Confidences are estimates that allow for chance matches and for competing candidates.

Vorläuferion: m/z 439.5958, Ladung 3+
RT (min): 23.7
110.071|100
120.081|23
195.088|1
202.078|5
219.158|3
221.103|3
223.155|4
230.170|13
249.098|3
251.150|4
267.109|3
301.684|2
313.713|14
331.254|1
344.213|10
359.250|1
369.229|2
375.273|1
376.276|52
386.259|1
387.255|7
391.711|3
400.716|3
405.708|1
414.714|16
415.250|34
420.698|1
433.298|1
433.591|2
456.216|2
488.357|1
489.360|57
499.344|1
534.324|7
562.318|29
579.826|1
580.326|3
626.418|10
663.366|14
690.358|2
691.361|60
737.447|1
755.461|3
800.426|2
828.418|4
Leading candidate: [+229.1629]-NAFEHLK[+229.1629] - 0.99
Mods: a TMT 6/10/11-plex tag on the N-terminus and a TMT 6/10/11-plex tag on K7
Calculated mass: 1315.7654 Da
Precursor mass error: +0.1 ppm
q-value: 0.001
Neutral mass: 1315.766 Da
Ion assignments:
376.276 → y1+
489.360 → y2+
626.418 → y3+
313.713 → y3++
755.461 → y4+
344.213 → b1+
415.250 → b2+
562.318 → b3+
691.361 → b4+
828.418 → b5+
414.714 → b5++
359.250 → y1-NH3+
737.447 → y4-H2O+
369.229 → y4-H2O++
405.708 → b5-H2O++
387.255 → a2+
534.324 → a3+
663.366 → a4+
800.426 → a5+
433.591 → precursor-H2O+++
223.155 → int HL-CO
249.098 → int EH-H2O
251.150 → int HL
267.109 → int EH
110.071 → immonium H
120.081 → immonium F
230.170 → intact tag

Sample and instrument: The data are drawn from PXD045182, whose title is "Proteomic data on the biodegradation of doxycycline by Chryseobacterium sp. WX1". The origin of the sample is Chryseobacterium sp. P567. Sample conditions: strain: WX1; material: cells; time: 24 h; medium: doxycycline degradation medium. Peptides were generated by digestion with trypsin. For these measurements the instrument was Orbitrap Exploris 480 and fragmentation was done by HCD.